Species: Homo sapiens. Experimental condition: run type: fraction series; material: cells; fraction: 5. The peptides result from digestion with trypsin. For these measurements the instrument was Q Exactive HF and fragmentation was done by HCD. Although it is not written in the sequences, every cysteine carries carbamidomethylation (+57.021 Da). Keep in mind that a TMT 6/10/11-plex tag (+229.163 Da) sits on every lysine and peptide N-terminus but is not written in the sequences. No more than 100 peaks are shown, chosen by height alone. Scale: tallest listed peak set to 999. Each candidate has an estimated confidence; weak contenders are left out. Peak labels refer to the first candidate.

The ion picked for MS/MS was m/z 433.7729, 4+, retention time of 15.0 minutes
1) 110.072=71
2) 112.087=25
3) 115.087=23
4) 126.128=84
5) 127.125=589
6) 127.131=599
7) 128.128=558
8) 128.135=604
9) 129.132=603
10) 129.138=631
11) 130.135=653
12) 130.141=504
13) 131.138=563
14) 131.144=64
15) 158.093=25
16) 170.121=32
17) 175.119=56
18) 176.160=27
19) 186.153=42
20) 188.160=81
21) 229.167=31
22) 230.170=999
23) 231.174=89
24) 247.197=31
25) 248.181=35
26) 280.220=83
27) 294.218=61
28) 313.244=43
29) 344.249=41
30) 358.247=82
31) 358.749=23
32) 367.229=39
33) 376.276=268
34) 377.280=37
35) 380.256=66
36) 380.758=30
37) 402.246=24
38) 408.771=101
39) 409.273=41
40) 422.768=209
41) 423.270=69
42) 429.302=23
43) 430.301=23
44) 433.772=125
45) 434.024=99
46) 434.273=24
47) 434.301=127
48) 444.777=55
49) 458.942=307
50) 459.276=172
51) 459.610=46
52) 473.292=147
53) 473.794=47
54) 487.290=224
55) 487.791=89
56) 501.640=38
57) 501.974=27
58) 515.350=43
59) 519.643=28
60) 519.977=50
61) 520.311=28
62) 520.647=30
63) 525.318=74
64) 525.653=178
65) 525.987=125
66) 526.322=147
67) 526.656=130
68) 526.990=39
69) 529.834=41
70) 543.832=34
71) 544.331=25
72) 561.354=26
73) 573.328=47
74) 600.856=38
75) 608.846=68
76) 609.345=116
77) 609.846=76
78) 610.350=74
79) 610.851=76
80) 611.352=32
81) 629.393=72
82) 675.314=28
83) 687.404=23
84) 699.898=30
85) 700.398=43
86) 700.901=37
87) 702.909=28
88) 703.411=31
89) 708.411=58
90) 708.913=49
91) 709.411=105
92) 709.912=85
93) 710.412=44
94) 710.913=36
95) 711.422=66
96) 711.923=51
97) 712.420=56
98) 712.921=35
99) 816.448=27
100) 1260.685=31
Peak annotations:
376.276,y1 +K
380.256,y4 2+ +LNR
444.777,y5 2+ +E
573.328,y7 2+ +QE
294.218,b1 2+ +K
358.247,b2 2+ +Q
422.768,b3 2+ +E
487.290,b4 2+ +E
543.832,b5 2+ +L
600.856,b6 2+ +N
515.350,y2-NH3
629.393,y3-NH3
433.772,precursor 4+
112.087,imm(R-NH3)
230.170,intact tag
126.128,reporter ion
127.125,reporter ion
127.131,reporter ion
128.128,reporter ion
128.135,reporter ion
129.132,reporter ion
129.138,reporter ion
130.135,reporter ion
130.141,reporter ion
131.138,reporter ion
131.144,reporter ion
231.174,intact tag 13C
358.749,b2 2+ 13C
377.280,y1 13C
380.758,y4 2+ 13C
423.270,b3 2+ 13C
434.024,precursor 4+ 13C
434.273,precursor 4+ 13C2
487.791,b4 2+ 13C
544.331,b5 2+ 13C
Putative peptide: KQEELNRK (confident)
PTMs: only the fixed ones; Error: +0.8 ppm; Intensity explained: 68%; From protein: Secretory carrier-associated membrane protein 3 (SCAMP3, O14828); Residues: 102-109; Protein's organism: Homo sapiens